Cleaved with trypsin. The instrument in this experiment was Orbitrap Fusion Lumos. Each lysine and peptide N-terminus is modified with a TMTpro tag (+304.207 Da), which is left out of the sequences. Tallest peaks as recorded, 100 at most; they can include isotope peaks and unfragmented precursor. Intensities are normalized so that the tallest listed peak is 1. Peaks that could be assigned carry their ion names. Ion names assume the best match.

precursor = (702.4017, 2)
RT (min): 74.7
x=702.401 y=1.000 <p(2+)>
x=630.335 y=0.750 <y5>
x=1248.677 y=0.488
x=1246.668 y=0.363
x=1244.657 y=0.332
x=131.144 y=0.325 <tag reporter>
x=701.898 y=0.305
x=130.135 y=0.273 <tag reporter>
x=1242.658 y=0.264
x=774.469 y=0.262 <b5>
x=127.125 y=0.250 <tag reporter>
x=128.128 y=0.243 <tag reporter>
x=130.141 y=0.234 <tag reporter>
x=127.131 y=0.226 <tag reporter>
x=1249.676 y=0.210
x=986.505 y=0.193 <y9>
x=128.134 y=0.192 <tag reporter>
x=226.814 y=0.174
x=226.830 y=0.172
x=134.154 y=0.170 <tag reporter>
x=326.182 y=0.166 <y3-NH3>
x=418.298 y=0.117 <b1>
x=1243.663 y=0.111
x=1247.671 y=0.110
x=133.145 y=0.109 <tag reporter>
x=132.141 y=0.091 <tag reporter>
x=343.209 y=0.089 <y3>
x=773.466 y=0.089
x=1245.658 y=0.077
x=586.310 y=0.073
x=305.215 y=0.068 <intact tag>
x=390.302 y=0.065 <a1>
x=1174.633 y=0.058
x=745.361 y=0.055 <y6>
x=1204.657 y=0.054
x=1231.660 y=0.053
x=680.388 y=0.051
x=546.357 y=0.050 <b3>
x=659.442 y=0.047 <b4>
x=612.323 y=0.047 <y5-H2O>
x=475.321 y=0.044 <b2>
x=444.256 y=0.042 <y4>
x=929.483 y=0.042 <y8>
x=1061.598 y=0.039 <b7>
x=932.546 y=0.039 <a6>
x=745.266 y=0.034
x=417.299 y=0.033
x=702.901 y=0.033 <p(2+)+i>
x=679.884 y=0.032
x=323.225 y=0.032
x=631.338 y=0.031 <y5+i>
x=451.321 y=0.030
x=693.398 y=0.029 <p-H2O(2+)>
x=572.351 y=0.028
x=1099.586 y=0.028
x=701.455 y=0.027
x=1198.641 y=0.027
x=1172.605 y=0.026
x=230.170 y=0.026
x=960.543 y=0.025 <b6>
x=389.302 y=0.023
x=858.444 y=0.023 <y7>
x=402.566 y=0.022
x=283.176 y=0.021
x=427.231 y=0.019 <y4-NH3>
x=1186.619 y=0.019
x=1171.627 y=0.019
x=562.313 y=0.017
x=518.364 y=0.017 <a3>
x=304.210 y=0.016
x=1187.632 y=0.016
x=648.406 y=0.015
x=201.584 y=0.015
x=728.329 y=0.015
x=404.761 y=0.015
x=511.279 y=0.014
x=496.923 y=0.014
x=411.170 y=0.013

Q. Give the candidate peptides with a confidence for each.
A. IGALDWTPAR
Est. probability: 99%

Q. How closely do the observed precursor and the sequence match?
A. Taking 702.4019 as the calculated m/z, the error equals -0.4 ppm.

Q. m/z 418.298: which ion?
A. The ion observed at m/z 418.298 is b1. It represents the first residue (I), charge 1+.

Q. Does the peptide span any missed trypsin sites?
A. No site was missed.

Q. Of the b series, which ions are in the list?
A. b1, b2, b3, b4, b5, b6 and b7.